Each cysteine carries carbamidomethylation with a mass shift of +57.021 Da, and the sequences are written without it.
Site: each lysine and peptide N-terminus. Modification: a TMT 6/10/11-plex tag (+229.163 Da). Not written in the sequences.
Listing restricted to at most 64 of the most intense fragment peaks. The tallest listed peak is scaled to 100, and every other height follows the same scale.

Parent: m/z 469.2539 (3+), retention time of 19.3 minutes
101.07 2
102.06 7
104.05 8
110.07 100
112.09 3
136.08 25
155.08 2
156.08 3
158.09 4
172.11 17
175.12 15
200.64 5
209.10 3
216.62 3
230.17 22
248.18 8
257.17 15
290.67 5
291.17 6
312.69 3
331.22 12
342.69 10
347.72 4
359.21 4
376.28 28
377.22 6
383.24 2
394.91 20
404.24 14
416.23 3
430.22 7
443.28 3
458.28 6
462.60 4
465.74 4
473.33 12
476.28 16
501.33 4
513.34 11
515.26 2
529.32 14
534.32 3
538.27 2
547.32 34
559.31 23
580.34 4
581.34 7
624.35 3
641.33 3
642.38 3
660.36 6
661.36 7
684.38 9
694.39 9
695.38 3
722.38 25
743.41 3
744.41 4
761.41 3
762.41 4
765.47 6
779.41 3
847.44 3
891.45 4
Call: TPMYHAVTTR - 0.99
Modified residues: only the fixed ones | Formula: C59[13C]4H101N16[15N]O17S | Explained intensity: 54% | Cleavages seen: 7 of 9 | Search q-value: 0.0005 | Measured neutral mass: 1404.740 Da | Termini: one end was not made by the enzyme | Order not fixed by the main ion series: P2-M3
Assignments:
104.05: immonium M
110.07: immonium H
112.09: immonium R-NH3
136.08: immonium Y
158.09: y1-NH3
175.12: y1
209.10: HA internal
230.17: tag ion
331.22: b1
342.69: y6++
377.22: y3
430.22: b5++
465.74: b6++
476.28: y4
538.27: y9++
547.32: y5
559.31: b3
684.38: y6
722.38: b4
847.44: y7

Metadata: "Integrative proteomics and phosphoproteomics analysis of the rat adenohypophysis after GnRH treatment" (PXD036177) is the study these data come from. Material from Rattus norvegicus was analysed. Recorded for this sample: material: adenohypophysis; multiplexed conditions: negative control and GnRH (gonadorelin) treated. Protein cleavage by trypsin. Mass spectrometer Q Exactive HF, fragmentation HCD.